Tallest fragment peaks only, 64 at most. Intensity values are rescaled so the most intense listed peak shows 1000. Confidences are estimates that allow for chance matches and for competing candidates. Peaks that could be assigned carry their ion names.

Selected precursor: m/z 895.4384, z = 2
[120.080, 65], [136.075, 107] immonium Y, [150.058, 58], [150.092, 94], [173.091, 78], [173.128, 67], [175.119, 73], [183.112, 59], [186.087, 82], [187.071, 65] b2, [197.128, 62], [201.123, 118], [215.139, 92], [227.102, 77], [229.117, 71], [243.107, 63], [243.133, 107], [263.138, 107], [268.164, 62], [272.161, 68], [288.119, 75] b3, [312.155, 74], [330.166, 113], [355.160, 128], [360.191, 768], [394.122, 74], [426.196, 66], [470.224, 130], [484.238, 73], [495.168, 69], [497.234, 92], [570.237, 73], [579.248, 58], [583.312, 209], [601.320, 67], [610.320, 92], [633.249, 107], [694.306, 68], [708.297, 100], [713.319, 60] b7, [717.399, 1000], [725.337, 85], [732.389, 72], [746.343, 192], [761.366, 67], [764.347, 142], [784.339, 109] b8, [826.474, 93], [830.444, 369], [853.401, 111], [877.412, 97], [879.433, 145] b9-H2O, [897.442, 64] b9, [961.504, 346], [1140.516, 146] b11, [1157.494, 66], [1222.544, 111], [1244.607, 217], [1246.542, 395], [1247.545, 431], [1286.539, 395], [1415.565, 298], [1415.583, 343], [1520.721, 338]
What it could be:
#1 DATPEQAAINEINAGIY: 55%

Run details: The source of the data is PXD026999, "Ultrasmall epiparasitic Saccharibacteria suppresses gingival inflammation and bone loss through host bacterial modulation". Sample from Schaalia odontolytica. Sample details: material: cell wall; medium: brain heart infusion (BHI) broth; time: 24 h growth; extract: mutanolysin-released cell wall proteins. Protein digestion was performed with trypsin. The experiment used Orbitrap Fusion as its mass spectrometer.